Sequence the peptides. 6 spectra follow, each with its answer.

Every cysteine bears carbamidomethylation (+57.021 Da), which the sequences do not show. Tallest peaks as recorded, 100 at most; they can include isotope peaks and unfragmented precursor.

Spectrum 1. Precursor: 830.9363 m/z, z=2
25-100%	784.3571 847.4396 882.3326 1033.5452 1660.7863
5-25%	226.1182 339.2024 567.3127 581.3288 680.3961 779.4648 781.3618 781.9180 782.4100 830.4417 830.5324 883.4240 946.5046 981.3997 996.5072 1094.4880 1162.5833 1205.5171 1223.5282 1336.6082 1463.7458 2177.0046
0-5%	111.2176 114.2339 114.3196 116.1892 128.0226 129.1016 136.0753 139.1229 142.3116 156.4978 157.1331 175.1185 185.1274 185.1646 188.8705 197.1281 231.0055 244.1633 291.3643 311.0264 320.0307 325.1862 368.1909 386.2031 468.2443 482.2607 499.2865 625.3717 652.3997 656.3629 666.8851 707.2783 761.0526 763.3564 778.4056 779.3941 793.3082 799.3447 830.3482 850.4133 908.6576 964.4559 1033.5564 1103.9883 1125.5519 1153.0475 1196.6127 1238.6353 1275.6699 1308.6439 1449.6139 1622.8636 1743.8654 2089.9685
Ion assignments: 175.1185 = y1, 847.4396 = y8, 946.5046 = y9, 1033.5452 = y10, 1162.5833 = y11, 1275.6699 = y12, 185.1274 = b2, 386.2031 = b4, 499.2865 = b5, 368.1909 = b4-H2O, 482.2607 = b5-NH3, 157.1331 = a2, 244.1633 = a3, 136.0753 = imm Y
Ranked matches:
- ALSNLESVPGGYNALR, 0.90
Modified residues: none
Error: +0.0 ppm
Observed mass: 1659.858 Da

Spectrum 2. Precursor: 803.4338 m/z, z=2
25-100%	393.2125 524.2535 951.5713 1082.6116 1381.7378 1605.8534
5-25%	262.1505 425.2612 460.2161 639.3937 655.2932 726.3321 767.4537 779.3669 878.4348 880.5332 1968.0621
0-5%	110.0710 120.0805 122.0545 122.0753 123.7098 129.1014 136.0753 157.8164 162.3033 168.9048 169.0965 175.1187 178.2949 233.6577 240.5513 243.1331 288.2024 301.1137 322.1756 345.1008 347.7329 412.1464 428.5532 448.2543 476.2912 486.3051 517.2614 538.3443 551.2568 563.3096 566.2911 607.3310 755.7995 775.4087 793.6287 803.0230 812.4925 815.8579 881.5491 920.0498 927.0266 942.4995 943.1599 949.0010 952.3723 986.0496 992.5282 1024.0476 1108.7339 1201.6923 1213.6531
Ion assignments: 175.1187 = y1, 288.2024 = y2, 425.2612 = y3, 538.3443 = y4, 639.3937 = y5, 767.4537 = y6, 880.5332 = y7, 951.5713 = y8, 476.2912 = y8^2, 1082.6116 = y9, 1213.6531 = y10, 607.3310 = y10^2, 1381.7378 = y12, 322.1756 = b3, 393.2125 = b4, 524.2535 = b5, 655.2932 = b6, 726.3321 = b7, 1605.8534 = precursor, 169.0965 = internal-PA, 110.0710 = imm H
Ranked matches:
- [-17.0265]-QLPAMMALQTLHLR, 0.99
Modified residues: cyclisation to pyroglutamate on the N-terminus
Error: -0.0 ppm
Observed mass: 1604.853 Da

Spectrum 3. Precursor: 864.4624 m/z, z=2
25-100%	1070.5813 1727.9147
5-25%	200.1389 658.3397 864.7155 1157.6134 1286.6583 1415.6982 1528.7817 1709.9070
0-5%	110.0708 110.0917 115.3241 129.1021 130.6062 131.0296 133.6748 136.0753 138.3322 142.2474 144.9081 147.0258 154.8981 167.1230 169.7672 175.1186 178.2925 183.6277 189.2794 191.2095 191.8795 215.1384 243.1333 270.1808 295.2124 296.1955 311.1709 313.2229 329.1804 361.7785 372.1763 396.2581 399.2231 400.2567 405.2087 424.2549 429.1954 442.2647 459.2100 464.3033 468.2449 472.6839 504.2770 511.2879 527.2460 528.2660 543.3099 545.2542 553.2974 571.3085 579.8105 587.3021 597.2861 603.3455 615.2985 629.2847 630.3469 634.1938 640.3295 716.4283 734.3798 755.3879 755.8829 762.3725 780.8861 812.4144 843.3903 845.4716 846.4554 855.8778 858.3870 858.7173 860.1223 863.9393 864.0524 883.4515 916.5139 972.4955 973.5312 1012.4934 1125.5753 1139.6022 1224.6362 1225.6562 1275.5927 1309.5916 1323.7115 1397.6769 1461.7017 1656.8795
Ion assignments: 175.1186 = y1, 405.2087 = y3, 504.2770 = y4, 603.3455 = y5, 716.4283 = y6, 845.4716 = y7, 916.5139 = y8, 973.5312 = y9, 1070.5813 = y10, 1157.6134 = y11, 1286.6583 = y12, 1415.6982 = y13, 1528.7817 = y14, 1656.8795 = y15, 200.1389 = b2, 313.2229 = b3, 442.2647 = b4, 571.3085 = b5, 658.3397 = b6, 755.3879 = b7, 812.4144 = b8, 883.4515 = b9, 1012.4934 = b10, 1125.5753 = b11, 1224.6362 = b12, 1323.7115 = b13, 1139.6022 = y11-H2O, 1397.6769 = y13-H2O, 295.2124 = b3-H2O, 296.1955 = b3-NH3, 424.2549 = b4-H2O, 553.2974 = b5-H2O, 640.3295 = b6-H2O, 543.3099 = a5, 630.3469 = a6, 1727.9147 = precursor, 215.1384 = internal-IE-CO, 243.1333 = internal-IE, 372.1763 = internal-IEE, 459.2100 = internal-IEES, 468.2449 = internal-PGAEL
Ranked matches:
- AKIEESPGAELVVTER, 0.99
Modified residues: none
Error: +0.1 ppm
Observed mass: 1726.910 Da

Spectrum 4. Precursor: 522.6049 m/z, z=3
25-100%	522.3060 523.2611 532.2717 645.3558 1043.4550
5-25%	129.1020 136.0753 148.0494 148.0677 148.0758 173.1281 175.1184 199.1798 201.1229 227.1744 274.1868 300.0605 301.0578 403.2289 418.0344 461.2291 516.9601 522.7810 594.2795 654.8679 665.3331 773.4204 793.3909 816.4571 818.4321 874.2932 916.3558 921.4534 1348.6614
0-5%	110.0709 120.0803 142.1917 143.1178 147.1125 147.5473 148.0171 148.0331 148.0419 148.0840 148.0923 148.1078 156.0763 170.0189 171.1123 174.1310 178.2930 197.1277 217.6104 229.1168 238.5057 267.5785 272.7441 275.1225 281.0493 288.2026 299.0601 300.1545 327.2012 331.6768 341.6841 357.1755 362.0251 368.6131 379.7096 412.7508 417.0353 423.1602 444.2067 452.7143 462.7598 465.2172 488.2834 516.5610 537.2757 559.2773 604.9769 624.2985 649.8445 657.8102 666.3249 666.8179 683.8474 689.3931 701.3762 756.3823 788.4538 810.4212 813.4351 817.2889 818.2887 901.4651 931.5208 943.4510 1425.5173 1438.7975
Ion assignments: 175.1184 = y1, 274.1868 = y2, 403.2289 = y3, 532.2717 = y4, 645.3558 = y5, 773.4204 = y6, 901.4651 = y7, 201.1229 = b2, 537.2757 = b5, 665.3331 = b6, 793.3909 = b7, 921.4534 = b8, 461.2291 = b8^2, 756.3823 = y6-NH3, 1348.6614 = y11-NH3, 452.7143 = b8-NH3^2, 173.1281 = a2, 465.2172 = internal-QHAQ, 110.0709 = imm H, 174.1310 = a2 13C
Ranked matches:
- SLQHAQQQLEEVR, 0.99
Modified residues: none
Error: -1.8 ppm
Observed mass: 1564.793 Da

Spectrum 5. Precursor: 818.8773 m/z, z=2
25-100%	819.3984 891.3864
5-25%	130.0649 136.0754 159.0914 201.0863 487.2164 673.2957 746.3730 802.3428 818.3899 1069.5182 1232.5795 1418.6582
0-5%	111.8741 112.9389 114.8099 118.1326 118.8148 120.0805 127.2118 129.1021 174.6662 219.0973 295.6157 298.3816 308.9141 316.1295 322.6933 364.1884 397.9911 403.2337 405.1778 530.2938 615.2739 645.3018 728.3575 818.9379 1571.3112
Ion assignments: 219.0973 = y2, 405.1778 = y3, 891.3864 = y7, 530.2938 = b5, 746.3730 = b7, 1069.5182 = b10, 1232.5795 = b11, 1418.6582 = b12, 201.0863 = y2-H2O, 728.3575 = b7-H2O, 129.1021 = a2, 316.1295 = internal-WE, 364.1884 = internal-YIS, 487.2164 = internal-PPEY, 673.2957 = internal-PPEYW, 802.3428 = internal-PPEYWE, 136.0754 = imm Y, 159.0914 = imm W
Ranked matches:
- VGPYISEPPEYWEA, 0.90
Modified residues: none
Error: -3.4 ppm
Observed mass: 1635.740 Da

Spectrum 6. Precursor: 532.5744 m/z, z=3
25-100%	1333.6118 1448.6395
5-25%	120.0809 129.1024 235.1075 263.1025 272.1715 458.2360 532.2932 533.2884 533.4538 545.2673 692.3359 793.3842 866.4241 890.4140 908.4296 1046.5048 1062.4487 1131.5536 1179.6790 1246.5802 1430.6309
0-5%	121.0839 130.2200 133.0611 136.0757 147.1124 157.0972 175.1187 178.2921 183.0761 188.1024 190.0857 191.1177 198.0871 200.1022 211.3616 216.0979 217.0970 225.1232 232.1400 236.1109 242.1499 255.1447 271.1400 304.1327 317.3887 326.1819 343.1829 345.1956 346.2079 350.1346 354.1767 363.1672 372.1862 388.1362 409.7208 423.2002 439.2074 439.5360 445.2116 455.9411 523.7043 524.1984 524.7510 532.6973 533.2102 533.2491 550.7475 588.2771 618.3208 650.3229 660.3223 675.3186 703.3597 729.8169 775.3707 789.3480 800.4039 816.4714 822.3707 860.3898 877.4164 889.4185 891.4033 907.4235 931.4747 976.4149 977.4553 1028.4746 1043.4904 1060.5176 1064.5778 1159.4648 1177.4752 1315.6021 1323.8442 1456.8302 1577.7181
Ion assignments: 175.1187 = y1, 272.1715 = y2, 931.4747 = y7, 1060.5176 = y8, 1131.5536 = y9, 1246.5802 = y10, 1333.6118 = y11, 445.2116 = y11^3, 1448.6395 = y12, 263.1025 = b2, 350.1346 = b3, 255.1447 = y2-NH3, 800.4039 = y6-NH3, 1043.4904 = y8-NH3, 1315.6021 = y11-H2O, 1430.6309 = y12-H2O, 235.1075 = a2, 120.0809 = imm F, 136.0757 = imm Y, 121.0839 = imm F 13C, 236.1109 = a2 13C
Ranked matches:
- FDSDAENPRYEPR, 0.99
Modified residues: none
Error: +0.1 ppm
Observed mass: 1594.701 Da

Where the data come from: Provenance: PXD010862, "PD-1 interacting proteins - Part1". Sample organism: Mus musculus. The study identifies proteins interacting with the coinhibitory receptor PD-1 in primary mouse CD4+ effector T cells by affinity purification of endogenously Twin-Strep-tagged PD-1 followed by mass spectrometry. Cells from PD-1-OST knock-in mice and from wild-type control mice were left unstimulated or treated with pervanadate for 2, 5 or 15 min, in three independent biological replicates. The protease used was trypsin. Instrument | Orbitrap Fusion Lumos. Fragment peaks have been charge-reduced to 1+ wherever their charge could be determined.